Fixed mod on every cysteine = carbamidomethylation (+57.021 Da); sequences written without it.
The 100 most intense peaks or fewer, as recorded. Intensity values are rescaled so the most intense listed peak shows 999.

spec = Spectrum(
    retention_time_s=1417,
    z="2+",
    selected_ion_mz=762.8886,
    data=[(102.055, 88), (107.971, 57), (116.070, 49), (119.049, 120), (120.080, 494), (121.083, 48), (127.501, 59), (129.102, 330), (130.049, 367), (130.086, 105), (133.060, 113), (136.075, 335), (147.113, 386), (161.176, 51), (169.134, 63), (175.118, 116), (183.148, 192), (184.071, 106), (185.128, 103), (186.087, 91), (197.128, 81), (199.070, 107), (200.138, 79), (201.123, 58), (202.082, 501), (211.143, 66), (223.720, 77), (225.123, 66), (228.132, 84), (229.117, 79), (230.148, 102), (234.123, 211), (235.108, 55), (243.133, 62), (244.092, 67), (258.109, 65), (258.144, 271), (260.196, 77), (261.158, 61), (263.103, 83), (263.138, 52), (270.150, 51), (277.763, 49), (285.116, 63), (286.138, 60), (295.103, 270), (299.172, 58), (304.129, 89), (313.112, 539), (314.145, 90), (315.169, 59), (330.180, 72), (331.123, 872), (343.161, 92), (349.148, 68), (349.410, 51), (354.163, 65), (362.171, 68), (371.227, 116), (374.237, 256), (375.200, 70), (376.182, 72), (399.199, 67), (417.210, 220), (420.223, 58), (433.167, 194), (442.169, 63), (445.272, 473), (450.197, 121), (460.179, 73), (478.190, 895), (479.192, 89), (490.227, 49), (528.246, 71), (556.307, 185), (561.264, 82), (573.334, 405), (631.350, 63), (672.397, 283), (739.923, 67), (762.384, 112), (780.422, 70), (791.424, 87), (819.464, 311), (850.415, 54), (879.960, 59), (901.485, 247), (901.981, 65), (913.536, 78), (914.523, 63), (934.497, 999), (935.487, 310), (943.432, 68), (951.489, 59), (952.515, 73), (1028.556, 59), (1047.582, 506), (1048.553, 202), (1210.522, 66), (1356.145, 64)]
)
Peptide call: (ac)-SSNFIDFVQANIK [99%]
Modifications: acetylation on the N-terminus | Precursor mass error: +0.4 ppm | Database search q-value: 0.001 | Protein: Molybdenum cofactor sulfurase domain-containing protein (DDB_G0288165, Q54JB6) | Taxon: Dictyostelium discoideum | Stretches of unproven order: S2-N3
Peak annotations:
147.113  y1
260.196  y2
374.237  y3
445.272  y4
573.334  y5
672.397  y6
819.464  y7
934.497  y8
1047.582  y9
130.049  b1
331.123  b3
478.190  b4
129.102  y1-H2O
130.086  y1-NH3
556.307  y5-NH3
199.070  b2-H2O
313.112  b3-H2O
460.179  b4-H2O
102.055  a1
450.197  a4
184.071  internal SN-H2O
186.087  internal AN
200.138  internal VQ-CO
201.123  internal ID-CO
202.082  internal SN
228.132  internal VQ
229.117  internal ID
235.108  internal DF-CO
261.158  internal FI
263.103  internal DF
299.172  internal VQA
314.145  internal QAN
349.148  internal SNF
362.171  internal DFV
375.200  internal NFI
376.182  internal FID
490.227  internal NFID
120.080  F immonium
121.083  F immonium iso1
479.192  b4 iso1

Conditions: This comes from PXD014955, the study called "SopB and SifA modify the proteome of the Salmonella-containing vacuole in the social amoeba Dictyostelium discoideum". The study covers Dictyostelium discoideum and Salmonella enterica subsp. enterica serovar Typhimurium str. 14028S. The study asks how the Salmonella Typhimurium effectors SopB and SifA remodel the Salmonella-containing vacuole in the amoeba Dictyostelium discoideum. Fractions enriched in the vacuoles were isolated from amoebae infected with wild-type, sopB or sifA bacteria and analysed by gel-fractionated shotgun proteomics. The proteins underwent trypsin digestion. MS2 spectra: HCD, acquired on Q Exactive.